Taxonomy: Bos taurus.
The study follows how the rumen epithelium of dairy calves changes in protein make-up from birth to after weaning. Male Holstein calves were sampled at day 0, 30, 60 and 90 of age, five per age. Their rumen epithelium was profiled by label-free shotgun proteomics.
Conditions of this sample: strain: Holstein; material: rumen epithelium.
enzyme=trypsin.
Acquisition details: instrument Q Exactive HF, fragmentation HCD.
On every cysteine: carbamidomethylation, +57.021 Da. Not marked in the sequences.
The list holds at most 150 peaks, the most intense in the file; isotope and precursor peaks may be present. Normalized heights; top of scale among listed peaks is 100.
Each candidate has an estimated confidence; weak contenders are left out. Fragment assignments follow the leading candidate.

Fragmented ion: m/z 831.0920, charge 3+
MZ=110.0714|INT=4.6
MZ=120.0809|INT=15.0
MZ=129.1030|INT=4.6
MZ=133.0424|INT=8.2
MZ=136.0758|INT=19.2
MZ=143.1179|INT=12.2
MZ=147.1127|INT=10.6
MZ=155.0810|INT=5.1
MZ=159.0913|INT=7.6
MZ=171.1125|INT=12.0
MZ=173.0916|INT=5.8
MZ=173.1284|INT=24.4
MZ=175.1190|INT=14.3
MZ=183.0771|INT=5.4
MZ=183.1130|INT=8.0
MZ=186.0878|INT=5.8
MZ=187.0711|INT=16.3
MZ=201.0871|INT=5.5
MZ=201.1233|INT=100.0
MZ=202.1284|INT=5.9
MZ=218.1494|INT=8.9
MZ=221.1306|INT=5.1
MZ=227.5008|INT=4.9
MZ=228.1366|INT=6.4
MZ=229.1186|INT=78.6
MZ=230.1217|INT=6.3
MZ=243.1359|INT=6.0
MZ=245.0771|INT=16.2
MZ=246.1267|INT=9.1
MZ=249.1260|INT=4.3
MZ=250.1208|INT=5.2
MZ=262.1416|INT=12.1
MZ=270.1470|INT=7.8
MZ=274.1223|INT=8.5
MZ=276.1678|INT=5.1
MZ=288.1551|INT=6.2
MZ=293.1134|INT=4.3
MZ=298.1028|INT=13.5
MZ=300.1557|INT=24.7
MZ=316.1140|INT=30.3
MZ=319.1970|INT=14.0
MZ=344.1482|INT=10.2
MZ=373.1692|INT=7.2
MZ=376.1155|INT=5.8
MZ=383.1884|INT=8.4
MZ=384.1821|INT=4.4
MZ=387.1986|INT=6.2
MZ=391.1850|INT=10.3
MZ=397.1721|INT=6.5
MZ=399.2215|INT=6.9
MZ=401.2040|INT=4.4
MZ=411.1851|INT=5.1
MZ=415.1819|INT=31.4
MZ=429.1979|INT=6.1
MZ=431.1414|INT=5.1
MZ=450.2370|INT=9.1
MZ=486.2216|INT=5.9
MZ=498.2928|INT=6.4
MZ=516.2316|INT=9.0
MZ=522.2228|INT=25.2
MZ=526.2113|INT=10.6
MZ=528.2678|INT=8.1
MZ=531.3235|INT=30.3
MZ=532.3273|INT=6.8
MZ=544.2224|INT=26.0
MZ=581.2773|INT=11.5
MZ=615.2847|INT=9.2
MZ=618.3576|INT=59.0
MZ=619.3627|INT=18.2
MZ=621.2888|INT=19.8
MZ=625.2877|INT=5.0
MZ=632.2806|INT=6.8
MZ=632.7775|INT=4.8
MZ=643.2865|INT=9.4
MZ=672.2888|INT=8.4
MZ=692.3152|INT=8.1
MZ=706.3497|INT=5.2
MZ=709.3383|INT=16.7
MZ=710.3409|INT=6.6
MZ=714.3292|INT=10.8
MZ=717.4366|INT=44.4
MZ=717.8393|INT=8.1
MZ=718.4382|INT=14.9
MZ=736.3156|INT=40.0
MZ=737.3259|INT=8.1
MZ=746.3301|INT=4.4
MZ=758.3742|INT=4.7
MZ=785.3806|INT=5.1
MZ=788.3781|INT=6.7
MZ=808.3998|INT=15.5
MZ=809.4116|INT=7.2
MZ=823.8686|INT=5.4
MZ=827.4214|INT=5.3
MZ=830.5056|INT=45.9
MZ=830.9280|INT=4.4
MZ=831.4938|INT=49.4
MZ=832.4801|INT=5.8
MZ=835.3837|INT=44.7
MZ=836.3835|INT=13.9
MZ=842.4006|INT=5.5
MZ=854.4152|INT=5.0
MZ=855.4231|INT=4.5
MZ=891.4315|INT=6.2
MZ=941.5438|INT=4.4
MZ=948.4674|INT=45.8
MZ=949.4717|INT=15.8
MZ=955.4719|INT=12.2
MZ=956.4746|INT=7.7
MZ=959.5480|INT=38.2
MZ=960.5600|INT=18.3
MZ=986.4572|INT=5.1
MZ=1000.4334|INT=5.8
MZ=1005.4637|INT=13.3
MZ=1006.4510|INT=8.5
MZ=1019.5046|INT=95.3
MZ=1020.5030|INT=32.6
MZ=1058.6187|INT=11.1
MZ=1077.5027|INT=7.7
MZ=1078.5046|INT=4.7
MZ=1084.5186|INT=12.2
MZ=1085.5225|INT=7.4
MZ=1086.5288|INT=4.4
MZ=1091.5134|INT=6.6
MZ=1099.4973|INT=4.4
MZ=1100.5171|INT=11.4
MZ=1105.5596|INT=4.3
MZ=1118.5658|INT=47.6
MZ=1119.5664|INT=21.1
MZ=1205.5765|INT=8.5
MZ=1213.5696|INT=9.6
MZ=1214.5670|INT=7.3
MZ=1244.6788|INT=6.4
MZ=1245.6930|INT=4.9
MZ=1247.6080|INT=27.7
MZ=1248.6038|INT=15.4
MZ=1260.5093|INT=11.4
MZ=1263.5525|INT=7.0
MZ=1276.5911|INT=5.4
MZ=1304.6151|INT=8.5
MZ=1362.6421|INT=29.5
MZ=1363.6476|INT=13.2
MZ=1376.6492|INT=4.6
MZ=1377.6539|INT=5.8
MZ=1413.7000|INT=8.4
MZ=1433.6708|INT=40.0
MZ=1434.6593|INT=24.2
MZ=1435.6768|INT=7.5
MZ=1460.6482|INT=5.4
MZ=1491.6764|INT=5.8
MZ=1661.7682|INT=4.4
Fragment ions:
ion	m/z
imm. H	110.0714
imm. F	120.0809
imm. C(cam)	133.0424
imm. Y	136.0758
a2	143.1179
b2	171.1125
y1	175.1190
y2	276.1678
internal EGE-H2O	298.1028
internal EGE	316.1140
b7-H2O 2+	384.1821
internal LEGE	429.1979
y5	531.3235
y5 isotope	532.3273
b11-H2O 2+	615.2847
y6	618.3576
y6 isotope	619.3627
b6	672.2888
y7	717.4366
y7 isotope	718.4382
b7	785.3806
b8	842.4006
y9-H2O	941.5438
y9	959.5480
y9 isotope	960.5600
b9	1005.4637
y10	1058.6187
b10-H2O	1100.5171
b10	1118.5658
b10 isotope	1119.5664
y12	1244.6788
y12 isotope	1245.6930
b11	1247.6080
b11 isotope	1248.6038
b12	1304.6151
b13	1433.6708
b15	1661.7682
Rank 1: AVCGFHLGYLEGEVELVSGVVTR
Reliability: 0.99
Formula: C111H175N29O34S | Precursor mass error: -1.4 ppm | Bonds covered: 16 of 22 | Source protein: Synaptic vesicle membrane protein VAT-1 homolog (VAT1, F1MUP9) | Taxon: Bos taurus | Neutral mass: 2490.254 Da
Probably co-isolated: DLADEVALVDVMEDK (2+), giving y1 147.1127, b2 229.1186, y2 262.1416, b3 300.1557, y3 391.1850, b4 415.1819, y4 522.2228, b5 544.2224, y5 621.2888, b7 714.3292, y6 736.3156, b8 827.4214, y7 835.3837, y8 948.4674, y9 1019.5046, y12 1362.6421